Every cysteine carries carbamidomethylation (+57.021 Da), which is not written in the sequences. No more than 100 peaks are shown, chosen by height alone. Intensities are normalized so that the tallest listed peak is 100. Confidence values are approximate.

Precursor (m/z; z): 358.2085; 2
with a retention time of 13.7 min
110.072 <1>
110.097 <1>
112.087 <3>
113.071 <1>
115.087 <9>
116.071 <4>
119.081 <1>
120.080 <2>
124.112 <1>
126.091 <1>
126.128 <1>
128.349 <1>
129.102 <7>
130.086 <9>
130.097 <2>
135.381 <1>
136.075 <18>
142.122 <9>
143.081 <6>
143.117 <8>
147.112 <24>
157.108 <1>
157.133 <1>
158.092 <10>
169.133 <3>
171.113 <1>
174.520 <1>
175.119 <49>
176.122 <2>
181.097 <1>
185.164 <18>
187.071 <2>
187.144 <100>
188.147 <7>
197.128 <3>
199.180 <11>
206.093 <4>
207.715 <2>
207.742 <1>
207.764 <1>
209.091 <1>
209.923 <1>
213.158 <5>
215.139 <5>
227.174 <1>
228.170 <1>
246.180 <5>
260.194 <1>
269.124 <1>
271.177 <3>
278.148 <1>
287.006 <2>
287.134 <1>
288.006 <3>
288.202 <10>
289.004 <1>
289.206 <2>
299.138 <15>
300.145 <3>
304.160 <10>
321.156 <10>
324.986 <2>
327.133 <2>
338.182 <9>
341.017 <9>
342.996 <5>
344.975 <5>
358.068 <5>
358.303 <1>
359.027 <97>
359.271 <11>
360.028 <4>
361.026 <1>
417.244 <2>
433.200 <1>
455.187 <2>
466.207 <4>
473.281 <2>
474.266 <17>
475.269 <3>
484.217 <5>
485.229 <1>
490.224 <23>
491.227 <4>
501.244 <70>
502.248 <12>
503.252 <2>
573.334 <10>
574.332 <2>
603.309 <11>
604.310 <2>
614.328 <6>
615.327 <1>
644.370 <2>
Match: AAVGELR (99%)
Formula: C30H54N10O10; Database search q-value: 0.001
Fragment assignments: 112.087: imm R-NH3 | 115.087: a(2) | 143.081: b(2) | 157.108: y(1)-H2O | 158.092: y(1)-NH3 | 175.119: y(1) | 176.122: y(1) isotope | 271.177: y(2)-NH3 | 288.202: y(2) | 289.206: y(2) isotope | 417.244: y(3) | 474.266: y(4) | 475.269: y(4) isotope | 573.334: y(5) | 574.332: y(5) isotope | 644.370: y(6)

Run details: The protein sample was treated with trypsin for digestion. Mass spectrometer Q Exactive, fragmentation HCD.